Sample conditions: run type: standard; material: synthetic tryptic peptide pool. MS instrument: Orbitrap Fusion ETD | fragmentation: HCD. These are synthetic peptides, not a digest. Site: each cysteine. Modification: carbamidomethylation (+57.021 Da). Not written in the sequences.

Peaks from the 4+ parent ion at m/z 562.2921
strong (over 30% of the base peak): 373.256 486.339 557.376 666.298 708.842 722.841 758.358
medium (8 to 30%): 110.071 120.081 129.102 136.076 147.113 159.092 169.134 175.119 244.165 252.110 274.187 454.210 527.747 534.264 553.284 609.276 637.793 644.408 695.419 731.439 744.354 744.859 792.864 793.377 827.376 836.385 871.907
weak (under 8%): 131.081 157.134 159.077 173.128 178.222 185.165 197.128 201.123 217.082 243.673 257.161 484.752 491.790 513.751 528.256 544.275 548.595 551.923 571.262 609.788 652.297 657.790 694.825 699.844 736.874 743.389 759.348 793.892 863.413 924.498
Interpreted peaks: 175.12: y1 +R | 274.19: y2 +V | 373.26: y3 +V | 486.34: y4 +L | 243.67: y4(2+) | 557.38: y5 +A | 644.41: y6 +S | 731.44: y7 +S | 252.11: b2 +HN | 528.26: b4 +YL | 454.21: b7(2+) +QNH | 527.75: b8(2+) +F | 609.28: b9(2+) +Y | 637.79: b10(2+) +G | 666.30: b11(2+) +G | 722.84: b12(2+) +L | 758.36: b13(2+) +A | 257.16: y2-NH3 | 657.79: b11-NH3(2+) | 792.86: b14-H2O(2+) | 836.39: b15-H2O(2+) | 871.91: b16-H2O(2+) | 131.08: internal AS-CO | 159.08: internal AS | 110.07: Imm-H | 120.08: Imm-F | 136.08: Imm-Y | 609.79: b9(2+) isotope | 793.38: b14-H2O(2+) isotope
Putative peptide: HNYLQNHFYGGLASSALVVR (prob. 99%)
Mods: none; Theoretical neutral mass: 2245.1392 Da; Precursor error: +0.0 ppm; Explained intensity: 69%; Neutral mass: 2245.139 Da